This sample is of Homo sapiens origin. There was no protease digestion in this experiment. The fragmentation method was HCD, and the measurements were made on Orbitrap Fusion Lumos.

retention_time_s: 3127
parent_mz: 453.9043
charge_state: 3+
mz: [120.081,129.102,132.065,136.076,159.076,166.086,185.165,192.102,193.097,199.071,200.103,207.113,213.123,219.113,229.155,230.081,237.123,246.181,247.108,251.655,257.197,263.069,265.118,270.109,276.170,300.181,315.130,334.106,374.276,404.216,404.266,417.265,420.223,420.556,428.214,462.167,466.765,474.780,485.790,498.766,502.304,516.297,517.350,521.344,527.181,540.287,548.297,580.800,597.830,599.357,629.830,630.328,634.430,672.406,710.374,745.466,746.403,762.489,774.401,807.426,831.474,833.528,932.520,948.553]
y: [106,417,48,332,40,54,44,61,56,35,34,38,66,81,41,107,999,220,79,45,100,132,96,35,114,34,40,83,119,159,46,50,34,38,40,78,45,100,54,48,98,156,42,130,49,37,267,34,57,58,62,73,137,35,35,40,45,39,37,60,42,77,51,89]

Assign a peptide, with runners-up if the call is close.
{"TYM[Oxidation]DAQLFKKV": "99%"}

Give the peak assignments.
237.123 = a2 | 136.076 = imm(Y) | 548.297 = y9 2+ | 246.181 = y2 | 516.297 = y9-CH4SO 2+ | 634.430 = y5 | 263.069 = int M[Oxidation]D | 521.344 = y4 | 374.276 = y3 | 276.170 = int FK | 120.081 = imm(F) | 257.197 = int KK | 474.780 = y8 2+ | 265.118 = b2 | 948.553 = y8 | 334.106 = int M[Oxidation]DA | 247.108 = b2-H2O | 462.167 = int M[Oxidation]DAQ | 833.528 = y7 | 630.328 = y10 2+ isotope | 629.830 = y10 2+ | 597.830 = y10-CH4SO 2+ | 417.265 = y7 2+ | 527.181 = b4 | 404.266 = int FKK | 517.350 = int LFKK | 229.155 = y2-NH3 | 315.130 = int DAQ | 428.214 = int DAQL | 745.466 = y6-NH3 | 762.489 = y6 | 420.556 = y10 3+ isotope | 200.103 = int AQ | 420.223 = y10 3+